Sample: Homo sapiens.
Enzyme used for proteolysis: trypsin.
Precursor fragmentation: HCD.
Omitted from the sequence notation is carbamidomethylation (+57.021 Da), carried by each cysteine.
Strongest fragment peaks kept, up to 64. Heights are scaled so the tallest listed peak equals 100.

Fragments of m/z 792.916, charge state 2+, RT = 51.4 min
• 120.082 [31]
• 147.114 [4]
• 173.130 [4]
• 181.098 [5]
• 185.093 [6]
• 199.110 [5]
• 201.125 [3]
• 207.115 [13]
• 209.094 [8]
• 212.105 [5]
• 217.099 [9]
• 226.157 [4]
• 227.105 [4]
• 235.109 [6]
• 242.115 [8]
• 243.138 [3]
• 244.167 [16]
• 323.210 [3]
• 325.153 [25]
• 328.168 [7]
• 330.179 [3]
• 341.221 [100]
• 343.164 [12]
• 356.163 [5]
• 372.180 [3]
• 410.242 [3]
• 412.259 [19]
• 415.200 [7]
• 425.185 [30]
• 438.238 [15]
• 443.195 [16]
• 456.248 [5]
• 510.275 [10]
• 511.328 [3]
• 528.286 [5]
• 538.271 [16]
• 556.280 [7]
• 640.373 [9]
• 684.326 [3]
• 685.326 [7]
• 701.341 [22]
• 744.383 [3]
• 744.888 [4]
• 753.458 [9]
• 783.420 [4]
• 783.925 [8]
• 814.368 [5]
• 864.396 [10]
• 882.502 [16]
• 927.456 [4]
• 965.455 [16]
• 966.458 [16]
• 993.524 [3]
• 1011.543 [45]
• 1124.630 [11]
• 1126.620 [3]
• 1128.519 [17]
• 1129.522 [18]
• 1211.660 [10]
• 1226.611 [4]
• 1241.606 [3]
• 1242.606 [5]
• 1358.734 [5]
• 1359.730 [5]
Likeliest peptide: Q(deam)PFSIEEIEVAPPK
Conf.: very high, 99%
Also possible: none
Formula: C73H113N15O24; Explained intensity: 57%; From protein: All-trans-retinol dehydrogenase [NAD(+)] ADH7 (ADH7, P40394); Protein positions: 32-45
What each peak is: {"imm. F": 120.082, "y1": 147.114, "int(SI-28)": 173.130, "a2": 199.110, "int(SI)": 201.125, "int(FS-28)": 207.115, "b2-18": 209.094, "int(FS-18)": 217.099, "y2-18": 226.157, "b2": 227.105, "int(FS)": 235.109, "int(IE)": 243.138, "y2": 244.167, "y3-18": 323.210, "y3": 341.221, "b3-18": 356.163, "int(IEE)": 372.180, "y4": 412.259, "b4-18": 443.195, "y5": 511.328, "b5-18": 556.280, "y6": 640.373, "b6-18": 685.326, "y7": 753.458, "b7-18": 814.368, "y8": 882.502, "b8-18": 927.456, "y9": 1011.543, "y10": 1124.630, "y11": 1211.660, "b11-18": 1226.611, "y12": 1358.734, "y12 isotope": 1359.730}